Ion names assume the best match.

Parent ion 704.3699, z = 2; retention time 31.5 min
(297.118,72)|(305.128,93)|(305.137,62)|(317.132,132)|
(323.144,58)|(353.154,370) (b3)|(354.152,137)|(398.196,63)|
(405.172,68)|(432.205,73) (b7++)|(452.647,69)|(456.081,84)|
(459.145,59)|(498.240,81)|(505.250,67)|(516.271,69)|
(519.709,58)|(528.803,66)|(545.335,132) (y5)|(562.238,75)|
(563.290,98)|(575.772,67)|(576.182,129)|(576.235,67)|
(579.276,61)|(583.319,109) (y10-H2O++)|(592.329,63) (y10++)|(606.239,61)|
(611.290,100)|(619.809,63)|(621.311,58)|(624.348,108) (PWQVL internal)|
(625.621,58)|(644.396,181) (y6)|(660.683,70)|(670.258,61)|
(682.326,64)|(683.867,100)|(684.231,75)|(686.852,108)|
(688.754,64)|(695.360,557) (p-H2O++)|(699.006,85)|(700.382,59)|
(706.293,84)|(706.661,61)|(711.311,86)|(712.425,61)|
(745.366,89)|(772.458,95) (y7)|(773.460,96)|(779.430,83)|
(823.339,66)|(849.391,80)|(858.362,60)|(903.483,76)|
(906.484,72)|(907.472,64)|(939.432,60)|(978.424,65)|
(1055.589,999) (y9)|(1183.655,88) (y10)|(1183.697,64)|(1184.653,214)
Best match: HSQPWQVLVASR, 0.90
PTMs: none | Calculated monoisotopic mass: 1406.7419 Da | Precursor error: -11.8 ppm | Intensity explained: 40% | Bonds covered: 5 of 11 | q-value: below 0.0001 | Stretches of unproven order: H1-S2, P4-W5, L8-R12

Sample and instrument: The digest was prepared with trypsin. Spectra from timsTOF Pro.